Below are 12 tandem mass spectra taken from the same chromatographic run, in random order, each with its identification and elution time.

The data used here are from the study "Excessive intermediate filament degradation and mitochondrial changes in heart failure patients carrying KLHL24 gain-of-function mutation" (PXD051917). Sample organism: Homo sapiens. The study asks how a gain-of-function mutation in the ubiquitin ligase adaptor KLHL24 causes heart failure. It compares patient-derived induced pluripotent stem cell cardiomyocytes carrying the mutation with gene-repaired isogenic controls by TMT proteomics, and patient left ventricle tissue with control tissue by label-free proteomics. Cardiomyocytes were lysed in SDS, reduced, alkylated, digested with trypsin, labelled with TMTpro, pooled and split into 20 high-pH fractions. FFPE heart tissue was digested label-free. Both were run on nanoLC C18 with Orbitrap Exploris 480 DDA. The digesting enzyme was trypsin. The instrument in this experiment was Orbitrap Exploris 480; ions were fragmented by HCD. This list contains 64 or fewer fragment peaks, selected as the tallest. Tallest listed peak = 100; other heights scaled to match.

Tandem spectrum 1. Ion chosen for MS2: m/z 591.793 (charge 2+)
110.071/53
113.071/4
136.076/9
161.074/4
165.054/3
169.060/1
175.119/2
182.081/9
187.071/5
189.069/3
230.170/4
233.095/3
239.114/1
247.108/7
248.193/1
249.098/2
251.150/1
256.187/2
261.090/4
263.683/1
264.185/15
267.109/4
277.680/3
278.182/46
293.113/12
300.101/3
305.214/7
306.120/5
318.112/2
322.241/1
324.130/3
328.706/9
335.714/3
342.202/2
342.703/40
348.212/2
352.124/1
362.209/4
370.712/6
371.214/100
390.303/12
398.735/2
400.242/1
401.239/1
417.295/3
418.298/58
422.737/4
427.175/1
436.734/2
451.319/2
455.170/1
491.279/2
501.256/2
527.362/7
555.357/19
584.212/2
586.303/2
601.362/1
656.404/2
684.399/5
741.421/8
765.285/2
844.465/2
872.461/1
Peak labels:
* 110.071 = H immonium
* 136.076 = Y immonium
* 161.074 = int(GM-CO)
* 169.060 = int(EG-H2O)
* 182.081 = y1
* 187.071 = int(EG)
* 189.069 = int(GM)
* 233.095 = int(ME-CO)
* 239.114 = int(HE-CO)
* 249.098 = int(HE-H2O)
* 261.090 = int(ME)
* 267.109 = int(HE)
* 293.113 = y2-H2O
* 300.101 = int(EGM-H2O)
* 305.214 = intact tag
* 306.120 = int(HEG-H2O)
* 318.112 = int(EGM)
* 324.130 = int(HEG)
* 362.209 = b4-H2O 2+
* 371.214 = b4 2+
* 390.303 = a1
* 418.298 = b1
* 436.734 = b5 2+
* 455.170 = int(HEGM)
* 501.256 = b6 2+
* 527.362 = a2
* 555.357 = b2
* 656.404 = a3
* 684.399 = b3
* 741.421 = b4
* 765.285 = y6
* 844.465 = a5
* 872.461 = b5
Rank 1: [+304.2071]-LHEGMEY
Confidence in the match: 95%
RT: 70.8 min

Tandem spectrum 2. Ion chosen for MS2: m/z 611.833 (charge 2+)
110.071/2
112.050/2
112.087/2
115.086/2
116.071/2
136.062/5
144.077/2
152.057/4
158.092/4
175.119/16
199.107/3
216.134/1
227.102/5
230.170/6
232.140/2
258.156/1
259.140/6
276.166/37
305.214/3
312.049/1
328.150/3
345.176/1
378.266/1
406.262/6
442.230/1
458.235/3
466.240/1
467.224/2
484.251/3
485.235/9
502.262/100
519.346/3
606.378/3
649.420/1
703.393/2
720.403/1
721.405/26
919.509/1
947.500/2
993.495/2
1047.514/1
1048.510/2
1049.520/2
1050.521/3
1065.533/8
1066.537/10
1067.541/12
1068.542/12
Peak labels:
* 112.087 = R-NH3 immonium
* 158.092 = y1-NH3
* 175.119 = y1
* 199.107 = int(PE-CO)
* 227.102 = int(PE)
* 258.156 = y2-H2O
* 259.140 = y2-NH3
* 276.166 = y2
* 305.214 = intact tag
* 328.150 = int(PET)
* 378.266 = a1
* 406.262 = b1
* 484.251 = y4-H2O
* 485.235 = y4-NH3
* 502.262 = y4
* 519.346 = b2
* 606.378 = b3
* 703.393 = b4-H2O
* 721.405 = b4
* 919.509 = a6
* 947.500 = b6
Rank 1: [+304.2071]-TLSDPETR
Confidence in the match: 99%
RT: 56.2 min

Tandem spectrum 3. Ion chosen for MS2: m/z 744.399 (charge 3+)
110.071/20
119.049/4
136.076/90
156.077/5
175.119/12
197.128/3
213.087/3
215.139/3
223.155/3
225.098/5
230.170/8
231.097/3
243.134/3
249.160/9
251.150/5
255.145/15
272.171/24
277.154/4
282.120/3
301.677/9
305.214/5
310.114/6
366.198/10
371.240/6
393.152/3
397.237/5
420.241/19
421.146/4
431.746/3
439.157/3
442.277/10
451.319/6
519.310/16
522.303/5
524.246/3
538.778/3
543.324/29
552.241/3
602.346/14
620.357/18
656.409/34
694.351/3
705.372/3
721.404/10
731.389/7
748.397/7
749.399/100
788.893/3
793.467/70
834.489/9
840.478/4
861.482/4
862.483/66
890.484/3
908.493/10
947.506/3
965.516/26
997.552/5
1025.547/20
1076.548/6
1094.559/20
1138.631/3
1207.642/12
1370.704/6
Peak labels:
* 110.071 = H immonium
* 136.076 = Y immonium
* 175.119 = y1
* 197.128 = int(VP)
* 213.087 = int(TE-H2O)
* 215.139 = int(LT)
* 223.155 = int(HL-CO)
* 231.097 = int(TE)
* 243.134 = int(EL)
* 249.160 = int(LY-CO)
* 251.150 = int(HL)
* 255.145 = y2-NH3
* 272.171 = y2
* 277.154 = int(LY)
* 305.214 = intact tag
* 371.240 = y3
* 397.237 = y7 2+
* 420.241 = b1
* 442.277 = y4
* 519.310 = b2
* 538.778 = y10-NH3 2+
* 543.324 = y5
* 602.346 = b3-H2O
* 620.357 = b3
* 656.409 = y6
* 721.404 = a4
* 731.389 = b4-H2O
* 749.399 = b4
* 793.467 = y7
* 834.489 = a5
* 862.483 = b5
* 890.484 = y8-NH3
* 947.506 = y9-NH3
* 997.552 = a6
* 1025.547 = b6
* 1076.548 = y10-NH3
* 1138.631 = b7
Rank 1: [+304.2071]-DVTELYLEGNHLTAVPR
Confidence in the match: 90%
RT: 99.0 min

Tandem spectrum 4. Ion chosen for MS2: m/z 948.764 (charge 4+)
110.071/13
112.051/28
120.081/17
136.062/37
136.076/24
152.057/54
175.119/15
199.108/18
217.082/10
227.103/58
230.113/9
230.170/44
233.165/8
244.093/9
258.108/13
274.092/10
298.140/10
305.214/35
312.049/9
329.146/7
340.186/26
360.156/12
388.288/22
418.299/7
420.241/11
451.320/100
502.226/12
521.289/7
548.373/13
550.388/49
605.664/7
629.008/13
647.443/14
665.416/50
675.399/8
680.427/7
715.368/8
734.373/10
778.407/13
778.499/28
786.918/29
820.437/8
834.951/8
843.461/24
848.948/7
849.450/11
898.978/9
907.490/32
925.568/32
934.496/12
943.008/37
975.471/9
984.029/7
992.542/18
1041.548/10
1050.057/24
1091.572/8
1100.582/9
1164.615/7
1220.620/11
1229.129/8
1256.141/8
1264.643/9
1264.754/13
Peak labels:
* 120.081 = F immonium
* 199.108 = int(PT)
* 217.082 = int(DT)
* 227.103 = int(PE)
* 230.113 = int(TQ)
* 258.108 = int(QE)
* 298.140 = int(EAP)
* 305.214 = intact tag
* 329.146 = int(QEA)
* 340.186 = int(PEI)
* 451.320 = y1
* 550.388 = y2
* 629.008 = b15 3+
* 665.416 = y3
* 715.368 = int(PEIFLD)
* 778.407 = b12-NH3 2+
* 778.499 = y4
* 786.918 = b12 2+
* 834.951 = b13-NH3 2+
* 843.461 = b13 2+
* 898.978 = b14-NH3 2+
* 907.490 = b14 2+
* 925.568 = y5
* 934.496 = b15-NH3 2+
* 943.008 = b15 2+
* 984.029 = b16-NH3 2+
* 992.542 = b16 2+
* 1041.548 = b17-NH3 2+
* 1050.057 = b17 2+
* 1091.572 = b18-H2O 2+
* 1100.582 = b18 2+
* 1164.615 = b19 2+
* 1220.620 = b20-NH3 2+
* 1229.129 = b20 2+
* 1256.141 = b21-NH3 2+
* 1264.643 = b21 2+
* 1264.754 = y8
Rank 1: QGASK[+304.2071]PSRPTEEIQAVDTQEAPEIFLDVK[+304.2071]
Confidence in the match: 99%
RT: 105.0 min

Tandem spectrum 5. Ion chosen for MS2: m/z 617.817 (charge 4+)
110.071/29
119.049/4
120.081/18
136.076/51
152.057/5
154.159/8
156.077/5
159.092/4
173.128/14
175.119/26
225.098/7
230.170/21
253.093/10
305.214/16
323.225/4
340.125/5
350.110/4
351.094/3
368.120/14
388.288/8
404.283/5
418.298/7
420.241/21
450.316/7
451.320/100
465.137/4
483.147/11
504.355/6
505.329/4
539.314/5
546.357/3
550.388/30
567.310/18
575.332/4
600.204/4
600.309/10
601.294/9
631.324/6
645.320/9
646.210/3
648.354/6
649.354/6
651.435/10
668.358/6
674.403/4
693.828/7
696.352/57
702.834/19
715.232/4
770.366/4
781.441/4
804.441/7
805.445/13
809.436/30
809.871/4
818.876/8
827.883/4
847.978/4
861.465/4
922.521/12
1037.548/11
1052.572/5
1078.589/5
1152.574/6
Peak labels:
* 110.071 = H immonium
* 120.081 = F immonium
* 136.076 = Y immonium
* 225.098 = int(N[+0.9840]H-CO)
* 253.093 = int(N[+0.9840]H)
* 305.214 = intact tag
* 368.120 = int(DN[+0.9840]H)
* 420.241 = b1
* 451.320 = y1
* 483.147 = int(DN[+0.9840]HD)
* 539.314 = a2
* 550.388 = y2
* 567.310 = b2
* 645.320 = b8 2+
* 651.435 = y3
* 668.358 = a3
* 693.828 = b9-H2O 2+
* 696.352 = b3
* 702.834 = b9 2+
* 781.441 = a4
* 809.436 = b4
* 818.876 = b11-H2O 2+
* 827.883 = b11 2+
* 922.521 = b5
* 1037.548 = b6
* 1152.574 = b7
Rank 1: [+304.2071]-DFEIIDN[+0.9840]HDYSYTVK[+304.2071]
Confidence in the match: 98%
RT: 99.6 min

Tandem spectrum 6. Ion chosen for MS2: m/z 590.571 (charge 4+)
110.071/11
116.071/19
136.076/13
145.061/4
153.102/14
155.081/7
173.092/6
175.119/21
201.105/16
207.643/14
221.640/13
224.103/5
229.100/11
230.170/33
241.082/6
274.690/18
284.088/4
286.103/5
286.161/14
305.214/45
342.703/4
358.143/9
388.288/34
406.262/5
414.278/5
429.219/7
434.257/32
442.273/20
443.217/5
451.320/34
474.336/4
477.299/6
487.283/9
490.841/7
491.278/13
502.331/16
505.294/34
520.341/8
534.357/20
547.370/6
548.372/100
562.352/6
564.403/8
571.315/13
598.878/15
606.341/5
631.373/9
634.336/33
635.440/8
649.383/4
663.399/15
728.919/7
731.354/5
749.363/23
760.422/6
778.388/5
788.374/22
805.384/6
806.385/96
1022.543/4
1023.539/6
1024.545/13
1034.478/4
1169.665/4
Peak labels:
* 155.081 = int(GP)
* 201.105 = int(PM-CO)
* 229.100 = int(PM)
* 274.690 = y2 2+
* 305.214 = intact tag
* 358.143 = int(PME)
* 406.262 = a1
* 434.257 = b1
* 451.320 = y1
* 477.299 = a2
* 487.283 = b2-H2O
* 490.841 = y3 2+
* 502.331 = int(SK[+304.2071]-H2O)
* 505.294 = b2
* 520.341 = int(SK[+304.2071])
* 534.357 = y4 2+
* 548.372 = y2
* 598.878 = y5 2+
* 606.341 = a3
* 631.373 = int(ESK[+304.2071]-H2O)
* 634.336 = b3
* 649.383 = int(ESK[+304.2071])
* 663.399 = y6 2+
* 728.919 = y7 2+
* 731.354 = b4-H2O
* 749.363 = b4
* 778.388 = a5
* 788.374 = b5-H2O
* 806.385 = b5
* 1034.478 = b7
Rank 1: [+304.2071]-EAEDGPMEESK[+304.2071]PK[+304.2071]
Confidence in the match: 99%
RT: 69.0 min

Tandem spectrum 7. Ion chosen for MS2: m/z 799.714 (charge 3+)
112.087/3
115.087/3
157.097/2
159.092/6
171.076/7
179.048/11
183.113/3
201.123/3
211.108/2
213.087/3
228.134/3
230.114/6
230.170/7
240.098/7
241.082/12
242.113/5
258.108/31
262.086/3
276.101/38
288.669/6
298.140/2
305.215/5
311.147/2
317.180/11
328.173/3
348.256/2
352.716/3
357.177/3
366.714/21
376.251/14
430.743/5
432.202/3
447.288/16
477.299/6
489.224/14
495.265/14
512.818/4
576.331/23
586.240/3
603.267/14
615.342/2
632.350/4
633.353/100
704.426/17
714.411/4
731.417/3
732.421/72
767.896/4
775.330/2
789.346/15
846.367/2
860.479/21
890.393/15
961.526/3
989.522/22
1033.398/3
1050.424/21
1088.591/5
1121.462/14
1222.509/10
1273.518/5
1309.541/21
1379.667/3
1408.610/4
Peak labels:
* 112.087 = R-NH3 immonium
* 157.097 = int(GV)
* 159.092 = W immonium
* 179.048 = y1
* 228.134 = int(VQ)
* 230.114 = int(QE-CO)
* 240.098 = int(QE-H2O)
* 258.108 = int(QE)
* 262.086 = int(C[+57.0215]T)
* 276.101 = y2
* 305.215 = intact tag
* 328.173 = int(NGR)
* 348.256 = a1
* 357.177 = int(VQE)
* 376.251 = b1
* 432.202 = y3
* 447.288 = b2
* 489.224 = y4
* 576.331 = b3
* 586.240 = y5-NH3
* 603.267 = y5
* 615.342 = b4-H2O
* 633.353 = b4
* 704.426 = a5
* 714.411 = b5-H2O
* 732.421 = b5
* 789.346 = y6
* 860.479 = b6
* 890.393 = y7
* 961.526 = a7
* 989.522 = b7
* 1033.398 = y8-NH3
* 1050.424 = y8
* 1088.591 = b8
* 1121.462 = y9
* 1222.509 = y10
* 1309.541 = y11
* 1408.610 = y12
Rank 1: [+304.2071]-AAEGVQEVSTAC[+57.0215]TWNGRPC[+57.0215]
Confidence in the match: 99%
RT: 81.3 min

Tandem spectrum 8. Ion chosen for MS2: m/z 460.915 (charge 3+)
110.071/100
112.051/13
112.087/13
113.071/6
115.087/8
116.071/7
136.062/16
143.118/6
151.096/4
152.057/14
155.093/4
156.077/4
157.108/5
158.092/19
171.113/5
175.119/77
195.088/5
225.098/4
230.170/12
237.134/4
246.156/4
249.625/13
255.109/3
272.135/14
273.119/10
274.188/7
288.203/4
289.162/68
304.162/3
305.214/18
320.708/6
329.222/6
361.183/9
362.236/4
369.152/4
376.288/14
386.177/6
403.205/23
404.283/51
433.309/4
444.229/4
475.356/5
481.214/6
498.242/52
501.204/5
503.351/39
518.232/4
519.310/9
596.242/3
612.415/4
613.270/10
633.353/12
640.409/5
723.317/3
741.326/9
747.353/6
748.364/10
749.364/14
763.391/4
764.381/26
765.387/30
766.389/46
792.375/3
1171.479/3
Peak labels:
* 110.071 = H immonium
* 112.087 = R-NH3 immonium
* 157.108 = y1-H2O
* 158.092 = y1-NH3
* 175.119 = y1
* 195.088 = int(HG)
* 237.134 = int(VH)
* 249.625 = y4 2+
* 304.162 = y2
* 305.214 = intact tag
* 320.708 = b3 2+
* 361.183 = y3
* 376.288 = a1
* 404.283 = b1
* 475.356 = a2
* 481.214 = y4-NH3
* 498.242 = y4
* 503.351 = b2
* 596.242 = y5-NH3
* 612.415 = a3
* 613.270 = y5
* 640.409 = b3
* 723.317 = y6-H2O
* 741.326 = y6
Rank 1: [+304.2071]-VVHQN[+0.9840]HGER
Confidence in the match: 99%
RT: 33.0 min

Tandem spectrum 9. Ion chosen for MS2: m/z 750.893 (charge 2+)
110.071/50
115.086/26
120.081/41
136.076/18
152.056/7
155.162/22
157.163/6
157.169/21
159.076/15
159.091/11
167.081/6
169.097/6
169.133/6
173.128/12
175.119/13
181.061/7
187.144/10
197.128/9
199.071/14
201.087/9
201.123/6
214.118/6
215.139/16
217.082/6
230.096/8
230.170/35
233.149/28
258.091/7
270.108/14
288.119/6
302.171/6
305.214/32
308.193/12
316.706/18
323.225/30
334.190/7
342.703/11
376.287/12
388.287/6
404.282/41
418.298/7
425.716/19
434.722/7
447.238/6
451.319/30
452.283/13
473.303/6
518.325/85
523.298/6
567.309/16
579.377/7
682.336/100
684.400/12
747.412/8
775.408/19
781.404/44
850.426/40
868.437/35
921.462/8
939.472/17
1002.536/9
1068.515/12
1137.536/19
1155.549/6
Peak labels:
* 120.081 = F immonium
* 215.139 = y2-H2O
* 233.149 = y2
* 270.108 = int(SAE-H2O)
* 288.119 = int(SAE)
* 302.171 = int(SIT)
* 305.214 = intact tag
* 452.283 = b1
* 567.309 = b2
* 682.336 = b3
* 781.404 = b4
* 850.426 = b5-H2O
* 868.437 = b5
* 921.462 = b6-H2O
* 939.472 = b6
* 1068.515 = b7
* 1137.536 = b8-H2O
* 1155.549 = b8
Rank 1: [+304.2071]-FDDVSAESITL
Confidence in the match: 99%
RT: 115.1 min

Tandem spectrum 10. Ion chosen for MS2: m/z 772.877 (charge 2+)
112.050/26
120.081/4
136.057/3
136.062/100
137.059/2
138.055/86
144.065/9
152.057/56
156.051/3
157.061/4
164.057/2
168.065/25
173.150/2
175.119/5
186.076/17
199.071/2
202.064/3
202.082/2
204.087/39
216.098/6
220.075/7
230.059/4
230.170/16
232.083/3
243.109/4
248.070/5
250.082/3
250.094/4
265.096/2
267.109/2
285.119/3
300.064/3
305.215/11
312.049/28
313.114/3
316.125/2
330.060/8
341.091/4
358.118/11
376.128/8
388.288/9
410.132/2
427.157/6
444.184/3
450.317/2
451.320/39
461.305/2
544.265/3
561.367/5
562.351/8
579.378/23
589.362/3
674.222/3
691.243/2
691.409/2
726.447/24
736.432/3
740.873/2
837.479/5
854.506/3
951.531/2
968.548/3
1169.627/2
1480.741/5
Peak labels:
* 120.081 = F immonium
* 220.075 = a2
* 230.059 = b2-H2O
* 248.070 = b2
* 305.215 = intact tag
* 316.125 = int(SNN)
* 358.118 = b3-H2O
* 376.128 = b3
* 444.184 = int(QSNN)
* 451.320 = y1
* 561.367 = y2-H2O
* 562.351 = y2-NH3
* 579.378 = y2
* 674.222 = b6-NH3
* 691.243 = b6
* 726.447 = y3
* 837.479 = y4-NH3
* 854.506 = y4
* 968.548 = y5
* 1169.627 = y7
Rank 1: C[+57.0215]SQSNNQFQK[+304.2071]
Confidence in the match: 99%
RT: 50.8 min

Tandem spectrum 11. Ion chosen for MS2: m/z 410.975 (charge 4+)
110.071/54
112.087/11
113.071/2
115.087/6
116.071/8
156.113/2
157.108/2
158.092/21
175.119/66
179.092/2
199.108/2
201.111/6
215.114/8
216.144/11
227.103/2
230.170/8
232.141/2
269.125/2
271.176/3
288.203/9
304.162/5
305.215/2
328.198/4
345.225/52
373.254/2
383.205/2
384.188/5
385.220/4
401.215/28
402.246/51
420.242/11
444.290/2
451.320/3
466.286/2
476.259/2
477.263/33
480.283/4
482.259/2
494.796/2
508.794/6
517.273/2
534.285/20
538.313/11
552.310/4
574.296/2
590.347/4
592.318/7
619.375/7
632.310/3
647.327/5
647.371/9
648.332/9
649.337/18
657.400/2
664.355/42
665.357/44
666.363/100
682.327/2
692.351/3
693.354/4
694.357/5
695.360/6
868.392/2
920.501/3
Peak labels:
* 110.071 = H immonium
* 112.087 = R-NH3 immonium
* 157.108 = y1-H2O
* 158.092 = y1-NH3
* 175.119 = y1
* 201.111 = y3 2+
* 304.162 = y2
* 305.215 = intact tag
* 383.205 = y3-H2O
* 384.188 = y3-NH3
* 401.215 = y3
* 480.283 = b6 2+
* 508.794 = b7 2+
* 552.310 = b8 2+
* 657.400 = b3-NH3
* 682.327 = y6
* 868.392 = y8
Rank 1: [+304.2071]-RVNVGEGSHPER
Confidence in the match: 99%
RT: 41.7 min

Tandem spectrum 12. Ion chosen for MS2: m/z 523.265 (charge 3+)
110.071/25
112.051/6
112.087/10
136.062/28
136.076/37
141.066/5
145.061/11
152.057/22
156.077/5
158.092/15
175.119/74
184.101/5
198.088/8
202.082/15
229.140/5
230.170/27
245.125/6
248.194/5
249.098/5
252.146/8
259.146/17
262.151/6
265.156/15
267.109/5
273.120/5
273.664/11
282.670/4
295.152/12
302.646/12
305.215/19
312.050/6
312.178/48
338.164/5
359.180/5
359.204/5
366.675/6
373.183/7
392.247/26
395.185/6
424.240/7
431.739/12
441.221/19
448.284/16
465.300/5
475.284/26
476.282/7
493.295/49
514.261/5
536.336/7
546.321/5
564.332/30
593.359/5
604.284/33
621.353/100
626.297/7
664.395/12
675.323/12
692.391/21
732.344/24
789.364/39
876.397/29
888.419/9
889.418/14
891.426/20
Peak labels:
* 110.071 = H immonium
* 112.087 = R-NH3 immonium
* 136.076 = Y immonium
* 145.061 = int(SG)
* 158.092 = y1-NH3
* 175.119 = y1
* 202.082 = int(SGG)
* 249.098 = int(EH-H2O)
* 267.109 = int(EH)
* 273.120 = int(GASG)
* 295.152 = y2-NH3
* 302.646 = y4 2+
* 305.215 = intact tag
* 312.178 = y2
* 338.164 = y5 2+
* 366.675 = y6 2+
* 392.247 = b1
* 395.185 = y7 2+
* 441.221 = y3
* 465.300 = a2
* 475.284 = b2-H2O
* 493.295 = b2
* 536.336 = a3
* 546.321 = b3-H2O
* 564.332 = b3
* 593.359 = a4
* 604.284 = y4
* 621.353 = b4
* 664.395 = a5
* 675.323 = y5
* 692.391 = b5
* 732.344 = y6
* 789.364 = y7
* 876.397 = y8
Rank 1: [+304.2071]-STAGASGGAYEHR
Confidence in the match: 99%
RT: 39.3 min